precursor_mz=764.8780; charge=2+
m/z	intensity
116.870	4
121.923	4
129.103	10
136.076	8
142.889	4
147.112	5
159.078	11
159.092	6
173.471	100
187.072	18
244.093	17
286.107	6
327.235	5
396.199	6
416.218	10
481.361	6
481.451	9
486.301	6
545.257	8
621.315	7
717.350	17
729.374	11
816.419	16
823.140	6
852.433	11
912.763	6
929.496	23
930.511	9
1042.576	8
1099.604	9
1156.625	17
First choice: DAGEGGLSLAIEGPS[Formyl]K
Probability: 0.85
Also possible: none in contention
Modifications: formylation on S15
Chemical formula: C64H105N17O26
Share of listed intensity explained: 38%
Backbone bonds with an ion: 10 of 15
From protein: Filamin-A (FLNA, P21333)
Location: 1892-1907
Organism: Homo sapiens
Neutral mass: 1527.741 Da
Order taken from the database: D1-A2, S8-L9, A10-I11, G13-S15
Marked peaks: 129.103 -> y1-H2O, 147.112 -> y1, 159.078 -> a2, 187.072 -> b2, 244.093 -> b3, 416.218 -> y4, 545.257 -> y5, 729.374 -> y7, 929.496 -> y9, 1042.576 -> y10, 1099.604 -> y11, 1156.625 -> y12

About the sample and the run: Species: Homo sapiens. Conditions of this sample: material: immortalized podocytes, streptavidin pulldown; treatment: BioID bait Rac1; genotype: wild type. Proteolysis was carried out with trypsin. Data acquired on Orbitrap Fusion.